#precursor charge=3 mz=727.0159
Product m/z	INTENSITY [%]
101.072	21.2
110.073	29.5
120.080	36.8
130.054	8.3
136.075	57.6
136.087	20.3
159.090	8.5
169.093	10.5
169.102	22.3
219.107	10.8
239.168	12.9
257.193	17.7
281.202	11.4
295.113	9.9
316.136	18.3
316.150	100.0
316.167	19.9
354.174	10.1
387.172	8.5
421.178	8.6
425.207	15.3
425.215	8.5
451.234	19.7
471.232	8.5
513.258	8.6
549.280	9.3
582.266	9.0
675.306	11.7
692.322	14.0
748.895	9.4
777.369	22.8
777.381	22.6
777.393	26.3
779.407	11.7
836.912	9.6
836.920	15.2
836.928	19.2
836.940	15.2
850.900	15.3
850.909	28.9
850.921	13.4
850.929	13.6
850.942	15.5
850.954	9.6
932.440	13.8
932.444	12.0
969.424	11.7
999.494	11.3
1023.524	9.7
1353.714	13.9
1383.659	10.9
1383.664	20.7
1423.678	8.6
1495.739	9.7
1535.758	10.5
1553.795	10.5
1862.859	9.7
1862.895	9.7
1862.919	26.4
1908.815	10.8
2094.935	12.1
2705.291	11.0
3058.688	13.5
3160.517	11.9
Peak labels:
316.150 → b(3) +ISD
582.266 → b(5) +HE
1023.524 → b(9)
1383.659 → b(12) +CWA
692.322 → b(12)(2+)
748.895 → b(13)(2+) +L
1553.795 → b(14) +G
777.381 → b(14)(2+)
850.909 → b(15)(2+) +F
932.444 → b(16)(2+) +Y
130.054 → y(1)-H2O
425.207 → b(8)-H2O(2+)
1535.758 → b(14)-H2O
110.073 → immonium H
120.080 → immonium F
136.075 → immonium Y
159.090 → immonium W
Sequence: ISDHEATLRCWALGFYPAE
Match probability: 45%
Could also be: LSDHEATLRCWALGFYPAE (confidence 45%)
I/L variants: identical fragment masses.

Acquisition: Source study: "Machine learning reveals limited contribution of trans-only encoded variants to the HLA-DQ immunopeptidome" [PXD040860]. Origin (species): Homo sapiens. Sample conditions: run type: fraction series; strain: IHW09004; material: HLA-homozygous B lymphoblastoid cells; medium: RPMI with 15% fetal bovine serum and sodium pyruvate; extract: HLA-DQ-bound peptides (SPVL3 antibody affinity eluate); fraction: RP-HPLC fraction 25. Digestion enzyme: none used. Tandem mass spectra were obtained on TripleTOF 5600.